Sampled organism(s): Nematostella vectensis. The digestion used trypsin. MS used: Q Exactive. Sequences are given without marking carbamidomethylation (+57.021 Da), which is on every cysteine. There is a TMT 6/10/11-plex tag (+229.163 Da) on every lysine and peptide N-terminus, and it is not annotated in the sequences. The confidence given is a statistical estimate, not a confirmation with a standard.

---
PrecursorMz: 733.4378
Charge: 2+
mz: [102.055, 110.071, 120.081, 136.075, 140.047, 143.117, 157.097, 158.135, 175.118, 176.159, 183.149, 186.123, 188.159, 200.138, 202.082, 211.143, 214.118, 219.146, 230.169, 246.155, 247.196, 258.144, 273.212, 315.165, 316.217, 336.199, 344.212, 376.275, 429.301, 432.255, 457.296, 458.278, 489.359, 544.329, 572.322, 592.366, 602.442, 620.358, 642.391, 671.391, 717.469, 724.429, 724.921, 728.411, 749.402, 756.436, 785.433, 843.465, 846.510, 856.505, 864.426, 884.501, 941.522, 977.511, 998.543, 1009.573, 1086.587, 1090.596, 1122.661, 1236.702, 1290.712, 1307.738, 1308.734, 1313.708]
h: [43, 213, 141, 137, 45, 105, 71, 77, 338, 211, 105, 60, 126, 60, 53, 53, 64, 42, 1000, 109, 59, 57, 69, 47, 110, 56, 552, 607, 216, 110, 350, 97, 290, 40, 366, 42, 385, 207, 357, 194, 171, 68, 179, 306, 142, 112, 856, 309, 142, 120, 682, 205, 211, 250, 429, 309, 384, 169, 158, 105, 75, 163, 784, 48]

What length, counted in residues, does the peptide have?
Number of residues: 8.

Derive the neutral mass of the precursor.
1464.861 Da = 2 × (m/z − 1.00728).

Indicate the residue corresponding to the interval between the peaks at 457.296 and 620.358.
The spacing of 163.062 matches tyrosine (Y), whose residue mass is 163.063.

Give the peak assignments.
376.28 is y1 | 489.36 is y2 | 602.44 is y3 | 717.47 is y4 | 846.51 is y5 | 1009.57 is y6 | 1122.66 is y7 | 344.21 is b1 | 457.30 is b2 | 620.36 is b3 | 749.40 is b4 | 864.43 is b5 | 977.51 is b6 | 1090.60 is b7 | 316.22 is a1 | 429.30 is a2 | 592.37 is a3 | 724.43 is precursor-H2O++ | 724.92 is precursor-NH3++ | 102.06 is E immonium | 136.08 is Y immonium | 230.17 is tag ion

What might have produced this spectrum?
NIYEDILK 90%; else NLYEDLIK 10%
Leucine and isoleucine cannot be told apart here.